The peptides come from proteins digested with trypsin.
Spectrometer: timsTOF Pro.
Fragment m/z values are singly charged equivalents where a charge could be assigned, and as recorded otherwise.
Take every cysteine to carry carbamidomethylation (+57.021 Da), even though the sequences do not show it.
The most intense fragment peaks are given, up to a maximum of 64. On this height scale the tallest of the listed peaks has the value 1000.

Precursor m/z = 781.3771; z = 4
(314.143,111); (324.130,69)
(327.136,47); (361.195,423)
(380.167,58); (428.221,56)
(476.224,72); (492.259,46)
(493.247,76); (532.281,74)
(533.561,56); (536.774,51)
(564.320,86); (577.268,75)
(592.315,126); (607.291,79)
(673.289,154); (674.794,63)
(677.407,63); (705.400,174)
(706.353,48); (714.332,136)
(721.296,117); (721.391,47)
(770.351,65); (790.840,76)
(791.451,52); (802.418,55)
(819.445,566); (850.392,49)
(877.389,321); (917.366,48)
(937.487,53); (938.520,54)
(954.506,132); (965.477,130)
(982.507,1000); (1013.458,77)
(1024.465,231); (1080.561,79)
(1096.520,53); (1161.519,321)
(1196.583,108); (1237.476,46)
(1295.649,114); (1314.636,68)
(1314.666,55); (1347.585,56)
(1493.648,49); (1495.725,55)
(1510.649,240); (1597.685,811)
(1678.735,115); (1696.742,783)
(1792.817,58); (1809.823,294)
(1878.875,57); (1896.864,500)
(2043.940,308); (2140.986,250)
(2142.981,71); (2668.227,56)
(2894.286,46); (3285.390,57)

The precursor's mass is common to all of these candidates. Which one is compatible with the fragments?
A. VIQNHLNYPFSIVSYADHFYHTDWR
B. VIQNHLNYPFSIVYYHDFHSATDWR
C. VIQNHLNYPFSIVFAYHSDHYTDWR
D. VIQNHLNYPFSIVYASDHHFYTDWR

The peptide is VIQNHLNYPFSIVSYADHFYHTDWR (A).

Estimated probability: 0.99
Fragment annotation:
internal-ADH	324.130
y2	361.195
internal-QNH	380.167
y3	476.224
internal-IQNH	493.247
a5	564.320
y4	577.268
b5	592.315
a6	677.407
b6	705.400
y5	714.332
y12-17(2+)	790.840
a7	791.451
b7-17	802.418
b7	819.445
y6	877.389
b8-17	965.477
b8	982.507
y16-18(2+)	1013.458
y7	1024.465
y8	1161.519
b20-17(2+)	1196.583
b11-18	1295.649
y10	1347.585
y11	1510.649
y12	1597.685
y13-18	1678.735
y13	1696.742
y14-17	1792.817
y14	1809.823
y15-18	1878.875
y15	1896.864
y16	2043.940
y17	2140.986
y21	2668.227